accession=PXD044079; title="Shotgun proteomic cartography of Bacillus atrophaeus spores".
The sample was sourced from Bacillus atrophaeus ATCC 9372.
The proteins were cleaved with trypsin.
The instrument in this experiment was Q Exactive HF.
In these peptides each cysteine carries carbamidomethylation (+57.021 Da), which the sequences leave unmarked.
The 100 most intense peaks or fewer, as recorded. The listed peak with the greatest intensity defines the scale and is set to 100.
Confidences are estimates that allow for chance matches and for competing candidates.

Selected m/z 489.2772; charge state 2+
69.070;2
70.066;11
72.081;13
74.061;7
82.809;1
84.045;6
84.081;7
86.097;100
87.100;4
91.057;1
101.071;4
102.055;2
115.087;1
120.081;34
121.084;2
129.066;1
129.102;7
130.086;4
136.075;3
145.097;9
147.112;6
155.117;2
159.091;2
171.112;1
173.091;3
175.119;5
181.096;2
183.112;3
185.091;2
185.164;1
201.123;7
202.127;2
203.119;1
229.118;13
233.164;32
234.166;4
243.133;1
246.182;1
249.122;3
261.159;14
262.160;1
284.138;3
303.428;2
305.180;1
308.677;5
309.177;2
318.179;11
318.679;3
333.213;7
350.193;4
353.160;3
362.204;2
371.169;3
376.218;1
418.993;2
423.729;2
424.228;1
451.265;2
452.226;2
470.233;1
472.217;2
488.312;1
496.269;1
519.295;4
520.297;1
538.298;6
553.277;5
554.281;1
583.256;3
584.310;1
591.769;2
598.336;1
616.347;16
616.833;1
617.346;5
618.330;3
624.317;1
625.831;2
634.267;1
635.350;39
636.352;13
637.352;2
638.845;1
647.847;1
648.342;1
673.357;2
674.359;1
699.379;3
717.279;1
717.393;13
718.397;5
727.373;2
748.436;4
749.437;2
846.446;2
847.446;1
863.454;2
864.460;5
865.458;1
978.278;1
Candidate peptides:
#1 LFTPWSVK - 99%
Elemental formula: C49H72N10O11
Explained intensity: 63%
Backbone bonds with an ion: 7 of 7
Source protein: NADPH dehydrogenase (namA, A0ABM5LYM7)
Position in protein: 5-12
Precursor neutral mass: 976.540 Da
Order not shown by the fragments: none
Ions assigned: 86.097 Imm-L/I | 120.081 Imm-F | 233.164 a2 | 616.347 y5 | 261.159 b2 | 717.393 y6 | 72.081 Imm-V | 70.066 Imm-P | 129.102 y1-H2O | 333.213 y3 | 74.061 Imm-T | 84.081 Imm-K-NH3 | 147.112 y1 | 617.346 y5 iso1 | 718.397 y6 iso1 | 308.677 y5^2+ | 864.460 y7 | 87.100 Imm-L/I iso1 | 519.295 y4 | 234.166 a2 iso1 | 130.086 y1-NH3 | 350.193 y6-H2O^2+ | 699.379 y6-H2O | 371.169 int. PWS | 284.138 int. PW | 249.122 int. FT | 353.160 int. PWS-H2O | 423.729 y7-H2O^2+ | 472.217 int. TPWS | 159.091 Imm-W | 121.084 Imm-F iso1 | 362.204 b3 | 846.446 y7-H2O | 309.177 y5^2+ iso1 | 424.228 y7-H2O^2+ iso1 | 262.160 b2 iso1 | 246.182 y2 | 598.336 y5-H2O | 847.446 y7-H2O iso1 | 865.458 y7 iso1 | 520.297 y4 iso1
Another precursor seems to contribute: LDIPSLYR, 2+, precursor 488.78. Ions: 175.119 y1 | 229.118 b2 | 451.265 y3 | 538.298 y4 | 635.350 y5 | 748.436 y6